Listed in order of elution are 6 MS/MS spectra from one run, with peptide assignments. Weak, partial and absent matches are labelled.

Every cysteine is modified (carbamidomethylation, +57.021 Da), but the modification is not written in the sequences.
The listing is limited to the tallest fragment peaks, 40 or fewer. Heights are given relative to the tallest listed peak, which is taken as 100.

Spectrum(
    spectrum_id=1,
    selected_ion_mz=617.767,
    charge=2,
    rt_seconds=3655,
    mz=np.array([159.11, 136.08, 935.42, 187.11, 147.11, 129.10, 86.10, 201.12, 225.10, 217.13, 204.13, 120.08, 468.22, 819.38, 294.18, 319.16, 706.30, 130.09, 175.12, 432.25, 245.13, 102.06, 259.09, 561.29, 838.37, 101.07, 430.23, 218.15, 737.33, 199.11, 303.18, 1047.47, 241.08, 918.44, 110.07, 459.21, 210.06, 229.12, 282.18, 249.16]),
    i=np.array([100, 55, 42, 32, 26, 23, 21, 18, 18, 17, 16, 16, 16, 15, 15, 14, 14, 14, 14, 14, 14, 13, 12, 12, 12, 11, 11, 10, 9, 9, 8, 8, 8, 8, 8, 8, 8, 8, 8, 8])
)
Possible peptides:
#1 QNYEM[Oxidation]MQFK (confidence 60%)
#2 QNYEMM[Oxidation]QFK (confidence 30%)
Interpreted peaks, assuming the first:
147.11: y1
294.18: y2
129.10: y1-H2O
130.09: y1-NH3
225.10: b2-H2O
101.07: a1
102.06: imm(E)
120.08: imm(F)
136.08: imm(Y)

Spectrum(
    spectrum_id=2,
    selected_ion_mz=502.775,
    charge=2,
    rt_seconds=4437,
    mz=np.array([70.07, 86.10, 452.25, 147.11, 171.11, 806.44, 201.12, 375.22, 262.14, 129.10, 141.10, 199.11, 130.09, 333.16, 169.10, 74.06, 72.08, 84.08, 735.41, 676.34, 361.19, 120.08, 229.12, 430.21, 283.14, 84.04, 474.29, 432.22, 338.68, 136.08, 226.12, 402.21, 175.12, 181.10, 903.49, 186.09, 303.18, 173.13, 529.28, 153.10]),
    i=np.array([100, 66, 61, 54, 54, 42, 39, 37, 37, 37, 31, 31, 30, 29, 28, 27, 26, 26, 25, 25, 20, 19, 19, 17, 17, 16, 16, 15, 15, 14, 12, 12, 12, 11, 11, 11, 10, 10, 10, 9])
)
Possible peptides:
#1 TPANFVLDK (confidence 99%)
Molecular formula: C46H73N11O14
Interpreted peaks:
147.11: y1
262.14: y2
375.22: y3
474.29: y4
735.41: y6
806.44: y7
903.49: y8
452.25: y8++
199.11: b2
129.10: y1-H2O
130.09: y1-NH3
181.10: b2-H2O
74.06: a1
171.11: a2
141.10: int(PA-CO)
169.10: int(PA)
186.09: int(AN)
201.12: int(LD-CO)
229.12: int(LD)
283.14: int(PAN)
333.16: int(ANF)
361.19: int(NFV)
430.21: int(PANF)
432.22: int(ANFV)
529.28: int(PANFV)
70.07: imm(P)
72.08: imm(V)
84.08: imm(K-NH3)
86.10: imm(L/I)
120.08: imm(F)

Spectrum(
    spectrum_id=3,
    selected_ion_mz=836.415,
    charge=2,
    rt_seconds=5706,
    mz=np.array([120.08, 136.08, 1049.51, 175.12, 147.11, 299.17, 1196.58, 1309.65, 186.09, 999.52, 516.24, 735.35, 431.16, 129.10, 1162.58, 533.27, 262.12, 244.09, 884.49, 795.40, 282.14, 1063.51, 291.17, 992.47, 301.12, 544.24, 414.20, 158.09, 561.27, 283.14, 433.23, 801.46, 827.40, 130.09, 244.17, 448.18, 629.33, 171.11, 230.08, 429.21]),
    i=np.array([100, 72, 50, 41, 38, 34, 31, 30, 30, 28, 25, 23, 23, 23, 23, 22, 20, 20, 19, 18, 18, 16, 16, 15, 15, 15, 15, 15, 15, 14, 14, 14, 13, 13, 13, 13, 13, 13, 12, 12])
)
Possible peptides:
#1 QGIFYDM[Oxidation]TQAQVVR (confidence 90%)
Molecular formula: C73H114N20O23S
Interpreted peaks:
175.12: y1
801.46: y7
1063.51: y9
186.09: b2
299.17: b3
999.52: y9-CH4SO
1162.58: y10-CH4SO
1309.65: y11-CH4SO
282.14: b3-NH3
429.21: b4-NH3
158.09: a2
827.40: parent-H2O++
171.11: int(GI)
120.08: imm(F)
136.08: imm(Y)

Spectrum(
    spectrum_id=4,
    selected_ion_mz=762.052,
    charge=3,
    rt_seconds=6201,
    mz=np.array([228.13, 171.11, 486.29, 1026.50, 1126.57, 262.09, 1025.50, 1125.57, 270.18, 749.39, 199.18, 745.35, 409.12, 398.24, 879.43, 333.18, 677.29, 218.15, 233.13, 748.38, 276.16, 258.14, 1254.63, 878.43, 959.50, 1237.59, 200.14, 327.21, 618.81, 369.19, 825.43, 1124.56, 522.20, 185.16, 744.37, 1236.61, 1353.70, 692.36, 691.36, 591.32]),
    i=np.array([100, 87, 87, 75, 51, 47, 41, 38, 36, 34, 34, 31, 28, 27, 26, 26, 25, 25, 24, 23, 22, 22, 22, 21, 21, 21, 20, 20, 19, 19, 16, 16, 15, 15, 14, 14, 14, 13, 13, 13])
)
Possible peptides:
#1 TCM[Oxidation]IIASAPNHITGTVDPIEK (confidence 90%)
Molecular formula: C97H162N26O33S2
Interpreted peaks:
276.16: y2
486.29: y4
959.50: y9
825.43: y16++
262.09: b2
409.12: b3
522.20: b4
258.14: y2-H2O

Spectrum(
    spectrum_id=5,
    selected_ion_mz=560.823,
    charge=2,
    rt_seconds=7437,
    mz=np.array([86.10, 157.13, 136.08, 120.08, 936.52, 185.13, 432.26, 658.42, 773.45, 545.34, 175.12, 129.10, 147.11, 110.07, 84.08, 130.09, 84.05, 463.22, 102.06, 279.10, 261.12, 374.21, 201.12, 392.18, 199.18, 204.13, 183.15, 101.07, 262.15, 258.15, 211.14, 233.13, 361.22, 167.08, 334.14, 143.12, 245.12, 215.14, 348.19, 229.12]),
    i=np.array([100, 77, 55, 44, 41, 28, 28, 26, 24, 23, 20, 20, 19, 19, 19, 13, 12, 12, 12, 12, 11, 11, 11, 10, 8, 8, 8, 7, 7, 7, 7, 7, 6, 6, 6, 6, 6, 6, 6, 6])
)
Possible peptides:
#1 AIYDLIAVSR (confidence 99%)
Molecular formula: C51H85N13O15
Interpreted peaks:
175.12: y1
262.15: y2
361.22: y3
432.26: y4
545.34: y5
658.42: y6
773.45: y7
936.52: y8
185.13: b2
348.19: b3
463.22: b4
245.12: y2-NH3
157.13: a2
201.12: int(DL-CO)
229.12: int(DL)
258.15: int(AVS)
279.10: int(YD)
392.18: int(IYD)
86.10: imm(L/I)
136.08: imm(Y)

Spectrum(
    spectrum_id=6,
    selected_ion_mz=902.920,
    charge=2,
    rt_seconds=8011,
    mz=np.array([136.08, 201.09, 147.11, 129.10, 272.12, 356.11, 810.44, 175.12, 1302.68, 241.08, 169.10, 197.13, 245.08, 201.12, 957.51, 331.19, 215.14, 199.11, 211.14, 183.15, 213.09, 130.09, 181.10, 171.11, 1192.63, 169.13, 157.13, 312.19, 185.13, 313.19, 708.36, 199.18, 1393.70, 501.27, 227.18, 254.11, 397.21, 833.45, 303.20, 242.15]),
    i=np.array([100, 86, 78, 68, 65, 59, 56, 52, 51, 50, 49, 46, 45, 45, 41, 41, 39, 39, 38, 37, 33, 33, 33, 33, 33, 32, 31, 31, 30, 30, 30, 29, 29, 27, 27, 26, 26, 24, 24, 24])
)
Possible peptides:
#1 EEDEPTFFGSAYSVVK (confidence 90%)
Molecular formula: C82H117N17O29
Interpreted peaks:
147.11: y1
810.44: y8
957.51: y9
1302.68: y12
129.10: y1-H2O
130.09: y1-NH3
397.21: y8-NH3++
241.08: b2-H2O
356.11: b3-H2O
136.08: imm(Y)

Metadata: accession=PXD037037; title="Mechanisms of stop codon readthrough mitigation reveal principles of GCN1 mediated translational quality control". The study's record names Caenorhabditis elegans and Homo sapiens. The digest was prepared with trypsin. The peptide ions were fragmented by HCD; the mass spectrometer was Q Exactive HF.